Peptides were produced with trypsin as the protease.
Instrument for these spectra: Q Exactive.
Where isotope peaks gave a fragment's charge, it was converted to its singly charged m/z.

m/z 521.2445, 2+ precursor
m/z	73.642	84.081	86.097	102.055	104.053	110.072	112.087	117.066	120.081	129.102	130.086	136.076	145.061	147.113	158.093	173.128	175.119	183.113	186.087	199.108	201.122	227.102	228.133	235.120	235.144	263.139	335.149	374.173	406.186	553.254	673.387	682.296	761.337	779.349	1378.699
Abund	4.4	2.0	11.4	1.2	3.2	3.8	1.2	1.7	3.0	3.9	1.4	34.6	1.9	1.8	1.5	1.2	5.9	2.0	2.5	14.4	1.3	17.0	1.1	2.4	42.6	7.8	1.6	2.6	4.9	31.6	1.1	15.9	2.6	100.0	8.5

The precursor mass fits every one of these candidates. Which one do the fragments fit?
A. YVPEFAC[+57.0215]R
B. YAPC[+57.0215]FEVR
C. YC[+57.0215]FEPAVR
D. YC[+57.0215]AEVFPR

A

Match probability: 99%
Fragment assignments: y_6+ at 779.35, a_2+ at 235.14, Imm-Y at 136.08, y_4+ at 553.25, int(PE) at 227.10, y_5+ at 682.30, int(PE-CO) at 199.11, b_2+ at 263.14, y_1+ at 175.12, y_3+ at 406.19, Imm-F at 120.08, int(PEF) at 374.17, y_6-H2O+ at 761.34, y_2+ at 335.15, y_1-NH3+ at 158.09, Imm-R-NH3 at 112.09, Imm-E at 102.06